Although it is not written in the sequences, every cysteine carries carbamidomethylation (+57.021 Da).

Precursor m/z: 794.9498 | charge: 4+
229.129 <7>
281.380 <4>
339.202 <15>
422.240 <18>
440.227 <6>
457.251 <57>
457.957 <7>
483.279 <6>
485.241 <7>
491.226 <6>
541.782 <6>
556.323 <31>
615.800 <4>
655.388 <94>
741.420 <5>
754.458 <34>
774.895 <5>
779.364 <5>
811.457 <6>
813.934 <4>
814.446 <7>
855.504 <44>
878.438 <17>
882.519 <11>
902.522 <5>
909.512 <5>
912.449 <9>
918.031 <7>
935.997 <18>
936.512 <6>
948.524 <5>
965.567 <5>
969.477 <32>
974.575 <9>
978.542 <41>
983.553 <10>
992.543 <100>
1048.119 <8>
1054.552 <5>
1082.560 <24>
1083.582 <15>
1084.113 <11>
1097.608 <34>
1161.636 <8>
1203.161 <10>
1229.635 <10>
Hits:
#1 RLNQAEAEGIFLAGRPFIPLQTVVVPQGR, probability 99%
Error: +2.6 ppm; Matched intensity: 77%; Bond coverage: 15 of 28; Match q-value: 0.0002; Protein: Putative 50S ribosomal protein L16 (C3747_101g14, A0A2V2X0U1); Protein positions: 130-158; Organism: Trypanosoma cruzi; Observed mass: 3175.770 Da; Residues the ladder does not order: R1-E8, G14-R15, P16-F17, P19-L20, P26-R29
What each peak is: 457.25 (y4), 229.13 (y4++), 556.32 (y5 +V), 655.39 (y6 +V), 754.46 (y7 +V), 855.50 (y8 +T), 983.55 (y9 +Q), 882.52 (y16++), 918.03 (y17++ +A), 974.58 (y18++ +L), 1048.12 (y19++ +F), 912.45 (b8), 969.48 (b9 +G), 485.24 (b9++), 1082.56 (b10 +I), 541.78 (b10++), 1229.64 (b11 +F), 813.93 (b15++), 936.00 (b17++ +PF), 992.54 (b18++ +I), 1097.61 (b20++ +PL), 1161.64 (b21++ +Q), 440.23 (y4-NH3), 483.28 (y9-H2O++), 909.51 (y17-NH3++), 1203.16 (b22-H2O++), 339.20 (PLQ internal)

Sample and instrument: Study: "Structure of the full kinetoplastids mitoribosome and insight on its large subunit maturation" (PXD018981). Organisms in this study: Leishmania tarentolae and Trypanosoma cruzi cruzi. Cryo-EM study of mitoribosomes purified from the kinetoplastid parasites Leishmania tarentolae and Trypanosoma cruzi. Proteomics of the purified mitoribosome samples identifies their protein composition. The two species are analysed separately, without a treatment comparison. Protease for the digest: trypsin. Spectrometer: Q Exactive.